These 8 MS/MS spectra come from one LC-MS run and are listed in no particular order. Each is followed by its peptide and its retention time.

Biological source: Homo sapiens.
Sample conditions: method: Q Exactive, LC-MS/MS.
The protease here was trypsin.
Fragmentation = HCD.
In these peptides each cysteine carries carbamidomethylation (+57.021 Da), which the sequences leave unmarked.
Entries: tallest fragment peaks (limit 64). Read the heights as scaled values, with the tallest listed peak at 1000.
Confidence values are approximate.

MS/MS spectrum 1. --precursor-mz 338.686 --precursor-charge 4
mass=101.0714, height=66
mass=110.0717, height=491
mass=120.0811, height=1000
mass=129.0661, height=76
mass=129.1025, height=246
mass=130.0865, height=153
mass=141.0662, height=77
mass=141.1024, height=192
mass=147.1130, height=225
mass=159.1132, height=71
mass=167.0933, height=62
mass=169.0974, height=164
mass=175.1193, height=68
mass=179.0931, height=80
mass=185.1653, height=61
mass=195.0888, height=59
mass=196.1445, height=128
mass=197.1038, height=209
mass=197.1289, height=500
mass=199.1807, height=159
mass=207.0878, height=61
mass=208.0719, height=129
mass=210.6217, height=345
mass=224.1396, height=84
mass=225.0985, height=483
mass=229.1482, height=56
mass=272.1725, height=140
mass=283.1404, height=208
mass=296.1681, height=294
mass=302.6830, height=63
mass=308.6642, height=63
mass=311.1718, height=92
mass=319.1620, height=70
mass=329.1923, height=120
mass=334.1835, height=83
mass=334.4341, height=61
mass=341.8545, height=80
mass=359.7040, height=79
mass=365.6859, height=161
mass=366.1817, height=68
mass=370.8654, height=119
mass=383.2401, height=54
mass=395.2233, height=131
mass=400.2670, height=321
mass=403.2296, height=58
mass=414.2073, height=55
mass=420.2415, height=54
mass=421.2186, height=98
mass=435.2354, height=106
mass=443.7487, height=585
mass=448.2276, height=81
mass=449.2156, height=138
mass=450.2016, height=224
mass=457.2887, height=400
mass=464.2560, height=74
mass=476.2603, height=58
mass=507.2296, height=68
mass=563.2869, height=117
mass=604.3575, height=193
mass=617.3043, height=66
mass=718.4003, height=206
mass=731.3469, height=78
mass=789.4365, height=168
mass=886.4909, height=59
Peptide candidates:
* QLSHPANFGPRK - secure
Fragment annotation: [(101.07, "a1"), (110.07, "imm H"), (120.08, "imm F"), (129.10, "y1-H2O"), (130.09, "y1-NH3"), (141.10, "internal PA-CO"), (147.11, "y1"), (169.10, "internal PA"), (197.10, "internal SH-CO"), (207.09, "internal SH-H2O"), (224.14, "b2-H2O"), (225.10, "internal SH"), (229.15, "y4²⁺"), (283.14, "internal PAN"), (296.17, "y8³⁺"), (302.68, "y5²⁺"), (308.66, "b6-H2O²⁺"), (311.17, "b3-H2O"), (334.18, "p-H2O⁴⁺"), (334.43, "p-NH3⁴⁺"), (341.85, "y9³⁺"), (359.70, "y6²⁺"), (365.69, "b7-H2O²⁺"), (366.18, "b7-NH3²⁺"), (370.87, "y10³⁺"), (383.24, "y3-NH3"), (395.22, "y7²⁺"), (400.27, "y3"), (435.24, "y8-NH3²⁺"), (443.75, "y8²⁺"), (448.23, "b8²⁺"), (449.22, "b4-NH3"), (457.29, "y4"), (604.36, "y5"), (617.30, "b6-NH3"), (718.40, "y6"), (731.35, "b7-NH3"), (789.44, "y7"), (886.49, "y8")]
Recorded at 55.3 min

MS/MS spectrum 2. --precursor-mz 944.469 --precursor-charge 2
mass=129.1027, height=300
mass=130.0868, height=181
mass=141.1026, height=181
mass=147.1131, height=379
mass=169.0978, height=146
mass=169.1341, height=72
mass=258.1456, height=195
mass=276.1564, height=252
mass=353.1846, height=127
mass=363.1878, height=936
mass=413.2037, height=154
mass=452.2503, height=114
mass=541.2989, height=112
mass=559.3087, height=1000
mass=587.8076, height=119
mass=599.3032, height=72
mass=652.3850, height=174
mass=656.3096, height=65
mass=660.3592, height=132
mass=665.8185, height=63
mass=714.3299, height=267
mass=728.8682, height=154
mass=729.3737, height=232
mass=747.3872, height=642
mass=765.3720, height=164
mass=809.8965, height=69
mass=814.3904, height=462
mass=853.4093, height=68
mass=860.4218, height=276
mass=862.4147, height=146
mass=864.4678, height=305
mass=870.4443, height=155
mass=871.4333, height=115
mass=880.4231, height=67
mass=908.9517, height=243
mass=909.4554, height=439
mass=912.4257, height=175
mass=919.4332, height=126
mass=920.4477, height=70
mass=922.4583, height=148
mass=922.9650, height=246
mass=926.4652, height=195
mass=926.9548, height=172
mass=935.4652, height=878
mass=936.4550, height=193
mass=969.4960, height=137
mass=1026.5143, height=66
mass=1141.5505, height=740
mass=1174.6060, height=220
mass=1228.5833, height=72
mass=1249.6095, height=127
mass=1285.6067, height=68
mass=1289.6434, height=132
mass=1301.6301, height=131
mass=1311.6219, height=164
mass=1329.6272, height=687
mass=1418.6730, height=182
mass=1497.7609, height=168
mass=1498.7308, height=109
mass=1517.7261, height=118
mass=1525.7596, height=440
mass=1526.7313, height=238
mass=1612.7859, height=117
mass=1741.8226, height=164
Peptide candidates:
* APTTVEDRVGDSTPVSEK - secure
Fragment annotation: [(129.10, "y1-H2O"), (130.09, "y1-NH3"), (141.10, "a2"), (147.11, "y1"), (169.10, "b2"), (258.15, "y2-H2O"), (276.16, "y2"), (353.18, "b4-H2O"), (363.19, "y3"), (413.20, "internal PVSE"), (452.25, "b5-H2O"), (541.30, "y5-H2O"), (559.31, "y5"), (587.81, "y11²⁺"), (599.30, "b6"), (656.31, "b13-H2O²⁺"), (660.36, "y6"), (714.33, "b7"), (729.37, "y7-H2O"), (747.39, "y7"), (809.90, "y15²⁺"), (853.41, "b8-NH3"), (860.42, "y16²⁺"), (862.41, "y8"), (870.44, "b8"), (908.95, "y17²⁺"), (909.46, "y17²⁺ isotope"), (919.43, "y9"), (935.47, "p-H2O²⁺"), (969.50, "b9"), (1026.51, "b10"), (1141.55, "b11"), (1174.61, "y11"), (1228.58, "b12"), (1289.64, "y12"), (1301.63, "a13"), (1311.62, "b13-H2O"), (1329.63, "b13"), (1418.67, "y13"), (1497.76, "a15"), (1517.73, "y14"), (1525.76, "b15"), (1612.79, "b16"), (1741.82, "b17")]
Recorded at 78.8 min

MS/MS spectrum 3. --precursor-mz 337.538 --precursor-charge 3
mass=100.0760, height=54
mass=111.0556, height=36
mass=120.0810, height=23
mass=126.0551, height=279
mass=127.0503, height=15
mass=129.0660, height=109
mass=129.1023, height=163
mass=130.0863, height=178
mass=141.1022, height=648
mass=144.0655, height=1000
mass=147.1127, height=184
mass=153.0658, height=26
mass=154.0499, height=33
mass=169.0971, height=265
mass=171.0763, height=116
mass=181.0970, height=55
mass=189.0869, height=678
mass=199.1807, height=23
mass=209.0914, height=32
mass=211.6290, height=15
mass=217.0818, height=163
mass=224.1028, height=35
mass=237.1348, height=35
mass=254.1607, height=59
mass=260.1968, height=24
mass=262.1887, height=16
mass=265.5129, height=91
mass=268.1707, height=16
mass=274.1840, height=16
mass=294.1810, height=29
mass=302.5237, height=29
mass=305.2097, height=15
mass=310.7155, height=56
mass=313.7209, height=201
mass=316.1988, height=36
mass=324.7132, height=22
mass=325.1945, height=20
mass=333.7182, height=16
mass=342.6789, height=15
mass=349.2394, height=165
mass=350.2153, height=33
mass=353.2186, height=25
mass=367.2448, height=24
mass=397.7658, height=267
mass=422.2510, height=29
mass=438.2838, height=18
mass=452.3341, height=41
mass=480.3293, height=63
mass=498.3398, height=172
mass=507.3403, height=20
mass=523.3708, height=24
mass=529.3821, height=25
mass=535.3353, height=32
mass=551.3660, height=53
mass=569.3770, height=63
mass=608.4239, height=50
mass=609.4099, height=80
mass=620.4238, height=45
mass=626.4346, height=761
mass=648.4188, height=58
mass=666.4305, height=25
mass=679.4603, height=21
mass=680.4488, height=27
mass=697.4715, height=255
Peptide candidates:
* DTPAPRLLK - secure
Fragment annotation: [(129.10, "y1-H2O"), (130.09, "y1-NH3"), (141.10, "internal PA-CO"), (147.11, "y1"), (169.10, "internal PA"), (189.09, "a2"), (217.08, "b2"), (254.16, "internal PR"), (260.20, "y2"), (265.51, "y7³⁺"), (305.21, "y5-NH3²⁺"), (313.72, "y5²⁺"), (349.24, "y6²⁺"), (367.24, "internal PRL"), (397.77, "y7²⁺"), (422.25, "internal PAPR"), (438.28, "internal APRL"), (480.33, "internal PRLL"), (529.38, "y4"), (535.34, "internal PAPRL"), (609.41, "y5-NH3"), (626.43, "y5"), (648.42, "internal PAPRLL"), (680.45, "y6-NH3"), (697.47, "y6")]
Recorded at 74.0 min

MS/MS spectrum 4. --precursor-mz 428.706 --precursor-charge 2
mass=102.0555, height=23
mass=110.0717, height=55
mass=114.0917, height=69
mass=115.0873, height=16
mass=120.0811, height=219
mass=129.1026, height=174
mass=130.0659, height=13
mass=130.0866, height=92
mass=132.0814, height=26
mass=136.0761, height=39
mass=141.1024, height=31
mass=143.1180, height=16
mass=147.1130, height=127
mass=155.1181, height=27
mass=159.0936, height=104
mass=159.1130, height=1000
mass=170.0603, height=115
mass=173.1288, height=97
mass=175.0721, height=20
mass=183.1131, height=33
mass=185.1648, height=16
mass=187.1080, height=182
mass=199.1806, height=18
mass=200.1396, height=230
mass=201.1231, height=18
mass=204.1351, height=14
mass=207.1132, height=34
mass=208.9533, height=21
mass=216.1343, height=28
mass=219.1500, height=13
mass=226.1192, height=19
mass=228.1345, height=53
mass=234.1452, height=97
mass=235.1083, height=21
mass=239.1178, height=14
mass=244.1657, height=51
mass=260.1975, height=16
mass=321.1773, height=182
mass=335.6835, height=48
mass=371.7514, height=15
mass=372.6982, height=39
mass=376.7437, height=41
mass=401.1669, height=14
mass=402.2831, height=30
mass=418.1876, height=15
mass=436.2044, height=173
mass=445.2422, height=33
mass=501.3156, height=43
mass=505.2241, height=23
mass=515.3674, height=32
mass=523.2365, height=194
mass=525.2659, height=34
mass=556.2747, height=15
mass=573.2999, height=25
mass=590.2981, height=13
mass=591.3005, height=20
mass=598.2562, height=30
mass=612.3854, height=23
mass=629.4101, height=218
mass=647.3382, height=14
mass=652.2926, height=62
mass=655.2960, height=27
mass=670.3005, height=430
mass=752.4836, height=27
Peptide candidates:
* SVFSN[+0.9840]SSK - secure
Fragment annotation: [(120.08, "imm F"), (129.10, "y1-H2O"), (130.09, "y1-NH3"), (147.11, "y1"), (159.11, "a2"), (175.07, "internal SS"), (187.11, "b2"), (207.11, "internal FS-CO"), (216.13, "y2-H2O"), (234.15, "y2"), (235.11, "internal FS"), (321.18, "y3"), (436.20, "y4"), (505.22, "y5-H2O"), (523.24, "y5"), (652.29, "y6-H2O"), (670.30, "y6")]
Recorded at 52.0 min

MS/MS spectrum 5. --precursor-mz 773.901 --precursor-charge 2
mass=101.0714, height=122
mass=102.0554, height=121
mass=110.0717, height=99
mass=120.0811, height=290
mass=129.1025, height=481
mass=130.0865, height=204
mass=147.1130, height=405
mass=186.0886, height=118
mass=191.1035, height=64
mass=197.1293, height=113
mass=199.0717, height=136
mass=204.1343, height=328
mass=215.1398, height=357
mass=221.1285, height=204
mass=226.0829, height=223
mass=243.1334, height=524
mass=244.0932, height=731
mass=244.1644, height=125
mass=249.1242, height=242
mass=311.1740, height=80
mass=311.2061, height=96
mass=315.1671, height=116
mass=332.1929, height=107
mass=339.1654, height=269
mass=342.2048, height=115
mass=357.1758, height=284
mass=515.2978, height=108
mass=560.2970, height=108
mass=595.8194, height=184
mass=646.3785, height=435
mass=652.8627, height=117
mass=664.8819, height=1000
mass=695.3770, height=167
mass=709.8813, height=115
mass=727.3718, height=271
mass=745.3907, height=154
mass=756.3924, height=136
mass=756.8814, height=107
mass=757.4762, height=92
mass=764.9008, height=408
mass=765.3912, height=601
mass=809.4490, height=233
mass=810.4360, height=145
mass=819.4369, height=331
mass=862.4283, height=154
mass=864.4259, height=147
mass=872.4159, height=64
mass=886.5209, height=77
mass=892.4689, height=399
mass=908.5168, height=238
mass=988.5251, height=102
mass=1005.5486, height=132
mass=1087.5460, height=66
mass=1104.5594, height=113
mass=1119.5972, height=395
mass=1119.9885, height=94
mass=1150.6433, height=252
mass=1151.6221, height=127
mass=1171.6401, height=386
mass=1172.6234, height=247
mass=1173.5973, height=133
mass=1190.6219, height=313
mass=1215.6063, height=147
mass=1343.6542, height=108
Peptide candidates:
* ENLANIFREQQGK - secure
Fragment annotation: [(101.07, "imm Q"), (102.06, "a1"), (120.08, "imm F"), (129.10, "y1-H2O"), (130.09, "y1-NH3"), (147.11, "y1"), (186.09, "internal AN"), (204.13, "y2"), (226.08, "b2-H2O"), (244.09, "b2"), (315.17, "y3-NH3"), (332.19, "y3"), (339.17, "b3-H2O"), (357.18, "b3"), (560.30, "y9²⁺"), (595.82, "y10²⁺"), (727.37, "y6-H2O"), (745.39, "y6"), (764.90, "p-H2O²⁺"), (765.39, "p-NH3²⁺"), (892.47, "y7"), (988.53, "y8-NH3"), (1005.55, "y8"), (1087.55, "b9"), (1119.60, "y9"), (1172.62, "y10-H2O"), (1173.60, "y10-NH3"), (1190.62, "y10"), (1215.61, "b10"), (1343.65, "b11")]
Recorded at 111.6 min

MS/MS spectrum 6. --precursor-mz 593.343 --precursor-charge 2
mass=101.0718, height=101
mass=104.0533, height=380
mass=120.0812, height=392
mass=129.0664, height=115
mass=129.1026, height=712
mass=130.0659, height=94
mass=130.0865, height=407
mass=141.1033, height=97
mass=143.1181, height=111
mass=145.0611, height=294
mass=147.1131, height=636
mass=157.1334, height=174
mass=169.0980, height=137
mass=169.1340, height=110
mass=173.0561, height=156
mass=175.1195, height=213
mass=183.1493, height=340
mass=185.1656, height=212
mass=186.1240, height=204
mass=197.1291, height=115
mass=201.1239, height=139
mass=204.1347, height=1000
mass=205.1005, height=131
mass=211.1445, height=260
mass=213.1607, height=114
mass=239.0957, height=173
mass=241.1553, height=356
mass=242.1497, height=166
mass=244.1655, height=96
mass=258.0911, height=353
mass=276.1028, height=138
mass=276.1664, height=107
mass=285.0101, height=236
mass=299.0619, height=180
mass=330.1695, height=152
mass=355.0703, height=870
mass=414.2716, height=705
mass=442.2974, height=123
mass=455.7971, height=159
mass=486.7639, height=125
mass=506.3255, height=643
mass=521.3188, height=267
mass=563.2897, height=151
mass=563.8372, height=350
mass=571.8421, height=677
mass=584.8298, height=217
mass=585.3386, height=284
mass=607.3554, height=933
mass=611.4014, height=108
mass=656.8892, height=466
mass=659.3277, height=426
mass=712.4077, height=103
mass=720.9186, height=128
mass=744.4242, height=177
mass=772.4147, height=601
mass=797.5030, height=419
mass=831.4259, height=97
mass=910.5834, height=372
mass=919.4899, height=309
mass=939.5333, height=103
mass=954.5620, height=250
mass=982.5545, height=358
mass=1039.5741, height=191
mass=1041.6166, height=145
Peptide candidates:
* [+43.0058]-TMLNRIPLGK - secure
Fragment annotation: [(104.05, "imm M"), (129.10, "y1-H2O"), (130.09, "y1-NH3"), (145.06, "b1"), (147.11, "y1"), (186.12, "y2-H2O"), (204.13, "y2"), (258.09, "b2-H2O"), (276.10, "b2"), (330.17, "b5²⁺"), (414.27, "y4"), (455.80, "y8²⁺"), (521.32, "y9²⁺"), (584.83, "p-NH3²⁺"), (659.33, "b5"), (744.42, "a6"), (772.41, "b6"), (797.50, "y7"), (910.58, "y8"), (954.56, "a8"), (982.55, "b8"), (1039.57, "b9"), (1041.62, "y9")]
Recorded at 141.0 min

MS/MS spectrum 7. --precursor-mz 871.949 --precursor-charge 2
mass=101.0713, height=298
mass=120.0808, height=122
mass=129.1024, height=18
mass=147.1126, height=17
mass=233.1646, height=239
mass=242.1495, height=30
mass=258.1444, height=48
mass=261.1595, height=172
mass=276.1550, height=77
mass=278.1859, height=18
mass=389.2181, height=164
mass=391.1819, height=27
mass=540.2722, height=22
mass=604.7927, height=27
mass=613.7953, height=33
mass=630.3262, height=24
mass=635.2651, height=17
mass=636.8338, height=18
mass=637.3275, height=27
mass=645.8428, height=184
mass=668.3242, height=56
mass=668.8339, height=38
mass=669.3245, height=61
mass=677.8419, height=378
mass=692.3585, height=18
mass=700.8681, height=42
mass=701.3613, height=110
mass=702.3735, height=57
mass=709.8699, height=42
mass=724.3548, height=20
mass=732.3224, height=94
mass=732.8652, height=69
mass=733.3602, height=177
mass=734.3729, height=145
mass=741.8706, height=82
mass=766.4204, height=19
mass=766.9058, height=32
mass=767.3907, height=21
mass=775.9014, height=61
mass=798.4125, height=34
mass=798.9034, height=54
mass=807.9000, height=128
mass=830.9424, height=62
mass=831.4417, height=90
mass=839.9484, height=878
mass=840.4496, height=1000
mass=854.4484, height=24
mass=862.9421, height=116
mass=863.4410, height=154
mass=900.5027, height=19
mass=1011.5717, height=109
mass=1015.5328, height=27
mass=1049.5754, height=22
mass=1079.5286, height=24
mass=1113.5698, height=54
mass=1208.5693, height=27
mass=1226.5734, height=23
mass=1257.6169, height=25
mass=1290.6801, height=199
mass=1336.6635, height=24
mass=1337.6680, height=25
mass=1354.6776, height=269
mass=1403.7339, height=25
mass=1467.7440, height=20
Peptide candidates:
* FLQPGSPRKPPM[+15.9949]DEK - secure
Fragment annotation: [(101.07, "imm Q"), (120.08, "imm F"), (129.10, "y1-H2O"), (147.11, "y1"), (233.16, "a2"), (242.15, "internal LQ"), (258.14, "y2-H2O"), (261.16, "b2"), (276.16, "y2"), (389.22, "b3"), (391.18, "y3"), (630.33, "b6"), (635.27, "y5"), (645.84, "y12-CH4SO²⁺"), (668.32, "y6-CH4SO"), (668.83, "y12-H2O²⁺"), (669.32, "y12-NH3²⁺"), (677.84, "y12²⁺"), (709.87, "y13-CH4SO²⁺"), (732.32, "y6"), (732.87, "y13-H2O²⁺"), (733.36, "y13-NH3²⁺"), (734.37, "b13²⁺"), (741.87, "y13²⁺"), (798.41, "y14²⁺"), (839.95, "p-CH4SO²⁺"), (840.45, "p-CH4SO²⁺ isotope"), (862.94, "p-H2O²⁺"), (863.44, "p-NH3²⁺"), (1011.57, "b9"), (1049.58, "y9-CH4SO"), (1113.57, "y9"), (1257.62, "y11"), (1290.68, "y12-CH4SO"), (1336.66, "y12-H2O"), (1337.67, "y12-H2O isotope"), (1354.68, "y12"), (1403.73, "b13-CH4SO"), (1467.74, "b13")]
Recorded at 63.3 min

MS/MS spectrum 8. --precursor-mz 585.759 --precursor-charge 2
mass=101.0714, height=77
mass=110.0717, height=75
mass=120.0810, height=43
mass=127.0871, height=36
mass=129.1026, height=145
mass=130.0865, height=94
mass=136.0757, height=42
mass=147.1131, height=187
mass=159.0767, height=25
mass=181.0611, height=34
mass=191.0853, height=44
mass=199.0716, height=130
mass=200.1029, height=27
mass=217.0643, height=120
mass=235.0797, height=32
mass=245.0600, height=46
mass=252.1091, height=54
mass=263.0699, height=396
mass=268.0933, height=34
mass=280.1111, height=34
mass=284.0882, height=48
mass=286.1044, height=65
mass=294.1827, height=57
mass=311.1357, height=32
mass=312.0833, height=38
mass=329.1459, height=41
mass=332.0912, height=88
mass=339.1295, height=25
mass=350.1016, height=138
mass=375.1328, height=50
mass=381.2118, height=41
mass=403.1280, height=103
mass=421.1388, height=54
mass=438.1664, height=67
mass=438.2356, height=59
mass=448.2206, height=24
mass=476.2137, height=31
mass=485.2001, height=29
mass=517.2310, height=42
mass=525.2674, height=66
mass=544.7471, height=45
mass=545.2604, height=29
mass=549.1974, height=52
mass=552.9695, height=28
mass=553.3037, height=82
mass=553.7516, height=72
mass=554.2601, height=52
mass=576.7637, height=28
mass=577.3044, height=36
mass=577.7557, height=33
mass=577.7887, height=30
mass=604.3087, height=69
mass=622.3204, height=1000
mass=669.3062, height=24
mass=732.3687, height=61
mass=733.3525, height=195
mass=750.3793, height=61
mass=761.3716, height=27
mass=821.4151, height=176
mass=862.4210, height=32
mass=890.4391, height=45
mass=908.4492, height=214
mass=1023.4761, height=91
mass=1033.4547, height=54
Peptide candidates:
* M[+15.9949]DSAQPSGSFK - secure
Fragment annotation: [(101.07, "imm Q"), (120.08, "imm F"), (129.10, "y1-H2O"), (130.09, "y1-NH3"), (147.11, "y1"), (159.08, "internal SA"), (199.07, "b2-CH4SO"), (200.10, "internal AQ"), (245.06, "b2-H2O"), (263.07, "b2"), (286.10, "b3-CH4SO"), (294.18, "y2"), (329.15, "internal PSGS"), (332.09, "b3-H2O"), (350.10, "b3"), (381.21, "y3"), (403.13, "b4-H2O"), (421.14, "b4"), (438.24, "y4"), (476.21, "internal PSGSF"), (485.20, "b5-CH4SO"), (525.27, "y5"), (549.20, "b5"), (604.31, "y6-H2O"), (622.32, "y6"), (732.37, "y7-H2O"), (733.35, "y7-NH3"), (750.38, "y7"), (821.42, "y8"), (890.44, "y9-H2O"), (908.45, "y9"), (1023.48, "y10")]
Recorded at 51.7 min